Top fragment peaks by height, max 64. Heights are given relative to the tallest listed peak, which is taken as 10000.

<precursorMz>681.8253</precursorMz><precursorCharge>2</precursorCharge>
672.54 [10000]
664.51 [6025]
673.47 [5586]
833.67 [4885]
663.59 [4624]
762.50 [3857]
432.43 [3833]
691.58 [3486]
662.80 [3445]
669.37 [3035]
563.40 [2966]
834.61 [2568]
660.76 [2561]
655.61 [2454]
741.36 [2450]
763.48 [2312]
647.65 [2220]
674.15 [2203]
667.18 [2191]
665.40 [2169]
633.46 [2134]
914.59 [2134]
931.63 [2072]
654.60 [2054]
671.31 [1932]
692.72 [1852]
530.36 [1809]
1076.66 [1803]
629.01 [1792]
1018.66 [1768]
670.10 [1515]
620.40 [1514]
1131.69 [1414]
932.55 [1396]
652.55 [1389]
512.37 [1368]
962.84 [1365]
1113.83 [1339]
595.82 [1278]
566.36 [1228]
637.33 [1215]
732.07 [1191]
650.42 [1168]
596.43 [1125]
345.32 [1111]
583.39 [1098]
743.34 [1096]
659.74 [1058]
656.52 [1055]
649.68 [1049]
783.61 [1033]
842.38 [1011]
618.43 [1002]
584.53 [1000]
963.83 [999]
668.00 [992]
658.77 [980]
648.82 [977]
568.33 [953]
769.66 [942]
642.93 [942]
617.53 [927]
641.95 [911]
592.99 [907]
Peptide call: TANNEAAQMSIGR (confident, 99%)
PTMs: none | Molecular formula: C53H91N19O21S | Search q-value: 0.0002 | Neutral mass: 1361.636 Da
What each peak is: 345.32 = y3, 432.43 = y4, 563.40 = y5, 691.58 = y6, 762.50 = y7, 833.67 = y8, 1076.66 = y10, 530.36 = b5, 672.54 = b7, 931.63 = b9, 1018.66 = b10, 1131.69 = b11, 512.37 = b5-H2O, 583.39 = b6-H2O, 914.59 = b9-NH3, 692.72 = y6 13C, 763.48 = y7 13C, 834.61 = y8 13C, 932.55 = b9 13C

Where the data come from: This one is from Selaginella moellendorffii. Conditions of this sample: run type: fraction series; material: green tissue; extract: native protein extract, size exclusion chromatography; fraction: SEC fraction 06. The peptides result from digestion with trypsin. The mass spectrometer was Orbitrap Fusion Lumos. Low-resolution MS/MS; allow 0.5 m/z on fragment masses.